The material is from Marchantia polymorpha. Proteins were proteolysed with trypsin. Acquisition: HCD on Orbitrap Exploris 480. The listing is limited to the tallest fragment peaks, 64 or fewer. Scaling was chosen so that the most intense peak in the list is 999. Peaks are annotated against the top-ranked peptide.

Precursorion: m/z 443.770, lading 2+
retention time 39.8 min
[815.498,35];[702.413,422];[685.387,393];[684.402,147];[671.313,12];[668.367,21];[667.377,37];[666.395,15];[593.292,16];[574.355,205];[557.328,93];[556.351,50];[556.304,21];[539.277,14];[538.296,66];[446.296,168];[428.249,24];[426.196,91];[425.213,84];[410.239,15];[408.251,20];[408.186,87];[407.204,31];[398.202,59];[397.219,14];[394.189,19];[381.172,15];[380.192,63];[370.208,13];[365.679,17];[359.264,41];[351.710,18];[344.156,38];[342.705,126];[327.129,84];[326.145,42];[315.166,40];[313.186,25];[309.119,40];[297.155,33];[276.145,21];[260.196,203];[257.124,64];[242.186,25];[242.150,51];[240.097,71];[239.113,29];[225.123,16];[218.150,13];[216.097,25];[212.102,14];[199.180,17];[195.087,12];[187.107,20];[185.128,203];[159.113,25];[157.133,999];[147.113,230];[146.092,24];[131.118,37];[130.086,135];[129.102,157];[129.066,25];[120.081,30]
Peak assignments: a2 = 157.133 | y6 = 702.413 | y6-NH3 = 685.387 | y1 = 147.113 | y5 = 574.355 | b2 = 185.128 | y2 = 260.196 | y4 = 446.296 | y1-H2O = 129.102 | y6-H2O = 684.402 | y1-NH3 = 130.086 | y6-H2O(2+) = 342.705 | y5-NH3 = 557.328 | QQ internal = 257.124 | LQ internal = 242.150 | QQS-H2O internal = 326.145 | y3 = 359.264 | QSV internal = 315.166 | QQS internal = 344.156 | y7 = 815.498 | QSV-H2O internal = 297.155 | QS internal = 216.097 | b3 = 313.186 | y2-H2O = 242.186 | SV-CO internal = 159.113 | QSVL internal = 428.249 | SV internal = 187.107 | y7(2+) = 408.251 | y6(2+) = 351.710 | LQQ internal = 370.208
Peptide matches: {"ALQQSVLK": 0.99}
Backbone bonds with an ion: 7 of 7